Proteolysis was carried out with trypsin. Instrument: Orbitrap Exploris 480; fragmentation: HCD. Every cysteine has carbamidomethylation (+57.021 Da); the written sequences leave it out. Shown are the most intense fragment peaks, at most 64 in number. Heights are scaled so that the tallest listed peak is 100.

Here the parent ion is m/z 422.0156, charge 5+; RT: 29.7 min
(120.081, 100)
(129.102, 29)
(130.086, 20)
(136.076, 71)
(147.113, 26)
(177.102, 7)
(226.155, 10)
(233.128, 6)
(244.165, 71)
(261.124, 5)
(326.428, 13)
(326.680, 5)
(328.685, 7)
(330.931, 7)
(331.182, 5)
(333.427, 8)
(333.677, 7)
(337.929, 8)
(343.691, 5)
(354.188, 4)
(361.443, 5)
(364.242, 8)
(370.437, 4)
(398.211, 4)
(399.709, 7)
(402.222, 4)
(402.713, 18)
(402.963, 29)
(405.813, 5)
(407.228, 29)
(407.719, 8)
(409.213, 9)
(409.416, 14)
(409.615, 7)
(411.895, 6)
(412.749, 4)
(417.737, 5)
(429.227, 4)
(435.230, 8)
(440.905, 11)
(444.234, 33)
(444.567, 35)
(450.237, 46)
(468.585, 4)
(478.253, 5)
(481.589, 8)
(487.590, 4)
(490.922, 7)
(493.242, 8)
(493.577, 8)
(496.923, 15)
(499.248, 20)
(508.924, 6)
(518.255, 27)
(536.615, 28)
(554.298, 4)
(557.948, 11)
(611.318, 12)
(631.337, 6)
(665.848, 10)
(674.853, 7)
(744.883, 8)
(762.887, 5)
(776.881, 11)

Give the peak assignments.
120.081 immonium F, 129.102 y1-H2O, 130.086 y1-NH3, 136.076 immonium Y, 147.113 y1, 226.155 y2-H2O, 233.128 int(YP-CO), 244.165 y2, 261.124 int(YP), 328.685 b5 2+, 402.222 b10 3+, 407.228 y3, 407.719 b7 2+, 409.213 precursor-CH4SO 5+, 409.416 precursor-CH4SO 5+ iso1, 409.615 precursor-CH4SO 5+ iso2, 450.237 b12 3+, 499.248 b13 3+, 518.255 b14 3+, 554.298 y4, 611.318 y5, 631.337 b11 2+, 665.848 b12-H2O 2+, 674.853 b12 2+, 776.881 b14 2+

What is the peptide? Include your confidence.
SHRKFSAPRHGSM[Oxidation]GFYPK
Posterior probability: 99%

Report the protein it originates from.
60S ribosomal protein L3 (LOC113506956, A0A7E5WYP5), residues 2 to 19.

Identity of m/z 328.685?
m/z 328.685 is labelled b5 2+, which refers to the first 5 residues (SHRKF), charge 2+.

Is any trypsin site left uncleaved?
It contains 3, located after R3, K4 and R9.